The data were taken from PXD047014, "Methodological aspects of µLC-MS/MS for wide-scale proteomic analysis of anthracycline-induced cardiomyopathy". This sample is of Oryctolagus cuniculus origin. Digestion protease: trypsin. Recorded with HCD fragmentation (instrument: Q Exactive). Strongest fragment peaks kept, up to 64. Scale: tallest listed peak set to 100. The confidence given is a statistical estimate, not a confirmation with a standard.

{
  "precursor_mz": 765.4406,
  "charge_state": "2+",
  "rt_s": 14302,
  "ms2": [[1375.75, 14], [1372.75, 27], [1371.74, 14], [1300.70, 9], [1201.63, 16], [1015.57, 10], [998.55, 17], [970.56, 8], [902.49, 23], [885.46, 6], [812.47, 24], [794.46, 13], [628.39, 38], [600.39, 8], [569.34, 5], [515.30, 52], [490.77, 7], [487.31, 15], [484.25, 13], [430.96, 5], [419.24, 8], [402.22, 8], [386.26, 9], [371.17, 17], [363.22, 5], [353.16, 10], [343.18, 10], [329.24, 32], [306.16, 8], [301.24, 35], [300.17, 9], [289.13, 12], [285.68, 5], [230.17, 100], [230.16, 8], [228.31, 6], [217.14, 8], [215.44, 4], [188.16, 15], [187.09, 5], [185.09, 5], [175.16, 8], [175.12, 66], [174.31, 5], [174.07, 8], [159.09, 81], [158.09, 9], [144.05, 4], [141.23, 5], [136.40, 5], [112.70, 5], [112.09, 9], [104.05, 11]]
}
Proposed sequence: (tmt)-VGELPSWLLMR (high, 99%)
PTMs: a TMT 6/10/11-plex tag on the N-terminus
Precursor mass error: +1.8 ppm
Share of listed intensity explained: 78%
Bond coverage: 9 of 10
Matched peaks: 175.12 -> y1 | 306.16 -> y2 | 419.24 -> y3 | 902.49 -> y7 | 1015.57 -> y8 | 1201.63 -> y10 | 329.24 -> b1 | 386.26 -> b2 | 515.30 -> b3 | 628.39 -> b4 | 812.47 -> b6 | 998.55 -> b7 | 158.09 -> y1-NH3 | 289.13 -> y2-NH3 | 402.22 -> y3-NH3 | 885.46 -> y7-NH3 | 794.46 -> b6-H2O | 301.24 -> a1 | 487.31 -> a3 | 600.39 -> a4 | 970.56 -> a7 | 185.09 -> internal-PS | 300.17 -> internal-WL | 353.16 -> internal-PSW-H2O | 371.17 -> internal-PSW | 484.25 -> internal-LPSW | 104.05 -> imm. M | 112.09 -> imm. R-NH3 | 159.09 -> imm. W | 230.17 -> tag ion